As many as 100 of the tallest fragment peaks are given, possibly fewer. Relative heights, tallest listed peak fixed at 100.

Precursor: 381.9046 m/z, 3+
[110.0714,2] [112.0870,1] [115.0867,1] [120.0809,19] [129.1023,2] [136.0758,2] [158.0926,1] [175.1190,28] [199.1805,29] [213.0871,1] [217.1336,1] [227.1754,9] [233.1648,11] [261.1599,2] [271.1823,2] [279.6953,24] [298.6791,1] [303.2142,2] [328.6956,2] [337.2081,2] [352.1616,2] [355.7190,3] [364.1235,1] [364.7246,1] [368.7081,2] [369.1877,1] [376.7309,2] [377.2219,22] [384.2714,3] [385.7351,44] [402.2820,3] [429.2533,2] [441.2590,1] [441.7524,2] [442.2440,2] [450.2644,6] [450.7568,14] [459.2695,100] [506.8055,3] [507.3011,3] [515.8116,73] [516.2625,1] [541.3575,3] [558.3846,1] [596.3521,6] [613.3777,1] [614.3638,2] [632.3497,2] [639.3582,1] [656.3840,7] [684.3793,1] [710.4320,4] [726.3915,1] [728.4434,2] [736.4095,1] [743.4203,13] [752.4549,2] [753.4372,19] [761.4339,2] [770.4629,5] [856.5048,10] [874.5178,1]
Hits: {"ILFPDRVKR": "confident, 99%"}
Mods: none
Formula: C53H90N16O12
Error: -0.4 ppm
Intensity explained: 87%
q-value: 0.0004
Source protein: Type I iodothyronine deiodinase (DIO1, P49895)
Location: 31-39
Protein's organism: Homo sapiens
Precursor neutral mass: 1142.692 Da
Identified fragments: 175.1190 y_1 +R, 303.2142 y_2 +K, 402.2820 y_3 +V, 558.3846 y_4 +R, 279.6953 y_4++, 337.2081 y_5++ +D, 770.4629 y_6 +P, 385.7351 y_6++, 459.2695 y_7++ +F, 515.8116 y_8++ +L, 227.1754 b_2 +IL, 158.0926 y_1-NH3, 384.2714 y_3-H2O, 541.3575 y_4-NH3, 271.1823 y_4-NH3++, 656.3840 y_5-NH3, 328.6956 y_5-NH3++, 752.4549 y_6-H2O, 753.4372 y_6-NH3, 376.7309 y_6-H2O++, 377.2219 y_6-NH3++, 450.2644 y_7-H2O++, 450.7568 y_7-NH3++, 506.8055 y_8-H2O++, 507.3011 y_8-NH3++, 199.1805 a_2, 213.0871 internal PD, 233.1648 internal LF-CO, 261.1599 internal LF, 369.1877 internal PDR, 596.3521 internal PDRVK, 112.0870 immonium R-NH3, 120.0809 immonium F

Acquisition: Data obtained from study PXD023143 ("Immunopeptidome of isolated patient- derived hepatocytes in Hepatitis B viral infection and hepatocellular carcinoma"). The biological source of the sample is Homo sapiens. Experimental condition: extract: HLA-I bound peptides (immunoprecipitation). Protease: none. Recorded with HCD fragmentation (instrument: Orbitrap Fusion Lumos).